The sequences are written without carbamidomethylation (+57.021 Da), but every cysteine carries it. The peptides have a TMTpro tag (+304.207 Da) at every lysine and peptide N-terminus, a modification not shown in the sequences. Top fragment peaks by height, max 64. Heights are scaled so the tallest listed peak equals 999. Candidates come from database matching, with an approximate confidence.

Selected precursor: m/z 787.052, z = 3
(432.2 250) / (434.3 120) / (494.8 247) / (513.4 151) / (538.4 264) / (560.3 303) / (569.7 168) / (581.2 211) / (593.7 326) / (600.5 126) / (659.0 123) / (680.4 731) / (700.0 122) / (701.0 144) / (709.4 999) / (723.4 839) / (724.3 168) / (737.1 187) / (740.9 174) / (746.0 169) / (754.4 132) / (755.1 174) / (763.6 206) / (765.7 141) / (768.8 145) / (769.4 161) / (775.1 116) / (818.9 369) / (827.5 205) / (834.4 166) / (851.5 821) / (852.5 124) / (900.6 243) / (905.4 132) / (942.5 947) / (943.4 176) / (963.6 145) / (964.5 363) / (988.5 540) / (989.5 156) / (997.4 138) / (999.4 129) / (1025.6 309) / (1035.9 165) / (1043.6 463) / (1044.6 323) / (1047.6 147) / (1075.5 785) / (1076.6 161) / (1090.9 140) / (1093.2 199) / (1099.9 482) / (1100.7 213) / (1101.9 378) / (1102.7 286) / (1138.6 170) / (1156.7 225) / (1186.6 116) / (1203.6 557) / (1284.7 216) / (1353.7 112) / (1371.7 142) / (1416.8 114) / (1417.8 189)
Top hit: EFVFDTIQSHQYQCPR
Reliability: confident
Theoretical neutral mass: 2358.1388 Da
Share of listed intensity explained: 72%
Protein match: TNF receptor-associated factor 4 (TRAF4, Q9BUZ4)
Residues: 201-216
Observed mass: 2358.134 Da
Residues the ladder does not order: C14-P15
Fragment ions:
y11++ 709.4
b5 942.5
y5 723.4
y6 851.5
y8 1075.5
b3 680.4
y9 1203.6
y7 988.5
b6 1043.6
b11++ 818.9
b13++ 964.5
y14+++ 593.7
b6-H2O 1025.6
y4 560.3
y8++ 538.4
y3 432.2
y7++ 494.8
b12++ 900.6
b7 1156.7
b8 1284.7
b2 581.2
b4 827.5
b15++ 1093.2
y11 1417.8
b5 isotope 943.4
b10++ 755.1
b7-H2O 1138.6
b10-H2O++ 746.0
y5 isotope 724.3
y6-NH3 834.4
y8 isotope 1076.6
y7 isotope 989.5
y15++ 963.6
b9 1371.7
y6 isotope 852.5
y10++ 659.0
b1 434.3

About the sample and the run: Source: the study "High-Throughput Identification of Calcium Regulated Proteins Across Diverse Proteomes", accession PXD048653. Source species: Homo sapiens. HEK293T lysate mixed with EGTA, CaCl2, MgCl2 or both, heated 42-62 °C, soluble fraction collected; reduced, alkylated, SP3 cleanup, LysC/trypsin digestion, TMTpro labelling, fractionation; Orbitrap Eclipse LC-MS/MS. The sample: strain: HEK293T; material: cell lysate, soluble fraction after heating; treatment: thermal gradient 42-62 °C (PISA); fraction: 3. The peptides result from digestion with trypsin. Data were collected with CID fragmentation on Orbitrap Eclipse. Low-resolution MS/MS; allow 0.5 m/z on fragment masses.